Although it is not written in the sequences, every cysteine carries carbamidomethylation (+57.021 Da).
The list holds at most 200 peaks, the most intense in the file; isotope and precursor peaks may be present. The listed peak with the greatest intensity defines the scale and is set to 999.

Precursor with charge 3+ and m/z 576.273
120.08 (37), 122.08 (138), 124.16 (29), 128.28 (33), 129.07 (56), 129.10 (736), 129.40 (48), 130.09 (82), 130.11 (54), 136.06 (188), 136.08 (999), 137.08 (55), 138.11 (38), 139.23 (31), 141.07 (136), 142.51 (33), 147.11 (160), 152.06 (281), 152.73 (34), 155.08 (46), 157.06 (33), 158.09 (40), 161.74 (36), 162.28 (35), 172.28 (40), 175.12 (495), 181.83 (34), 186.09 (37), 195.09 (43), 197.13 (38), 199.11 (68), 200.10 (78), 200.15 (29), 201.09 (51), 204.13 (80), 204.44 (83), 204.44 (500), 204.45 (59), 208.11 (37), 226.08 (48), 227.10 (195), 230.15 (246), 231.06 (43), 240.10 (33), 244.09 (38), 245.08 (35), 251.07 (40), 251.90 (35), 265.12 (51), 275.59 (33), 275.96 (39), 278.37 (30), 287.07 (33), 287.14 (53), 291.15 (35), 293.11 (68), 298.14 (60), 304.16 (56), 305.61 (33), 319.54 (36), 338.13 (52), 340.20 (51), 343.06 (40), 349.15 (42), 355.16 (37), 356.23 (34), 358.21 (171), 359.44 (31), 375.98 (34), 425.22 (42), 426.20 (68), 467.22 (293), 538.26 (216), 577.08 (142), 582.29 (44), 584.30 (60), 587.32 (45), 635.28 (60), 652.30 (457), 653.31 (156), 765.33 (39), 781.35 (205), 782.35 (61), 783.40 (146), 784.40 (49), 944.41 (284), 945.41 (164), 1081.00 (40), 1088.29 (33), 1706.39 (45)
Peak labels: 175.12 y1 | 304.16 y2 | 467.22 y3 | 538.26 y4 | 652.30 y5 | 781.35 y6 | 944.41 y7 | 230.15 b2 | 358.21 b3 | 584.30 b5 | 783.40 b7 | 158.09 y1-NH3 | 287.14 y2-NH3 | 635.28 y5-NH3 | 340.20 b3-H2O | 186.09 NA internal | 199.11 PE-CO internal | 200.10 AQ internal | 201.09 EA internal | 226.08 EN-H2O internal | 227.10 PE internal | 244.09 EN internal | 265.12 YE-CO internal | 293.11 YE internal | 298.14 PEA internal | 349.15 NAY internal | 355.16 QPE internal | 426.20 QPEA internal | 136.08 Y immonium | 137.08 Y immonium isotope | 653.31 y5 isotope | 782.35 y6 isotope | 784.40 b7 isotope | 945.41 y7 isotope
Peptide candidates:
1) TKQPEAQYENAYER: 0.99
Formula: C74H111N21O27
Intensity explained: 55%
Backbone bonds with an ion: 10 of 13

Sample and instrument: Protein cleavage by trypsin. Measurements were performed with Q Exactive as the instrument.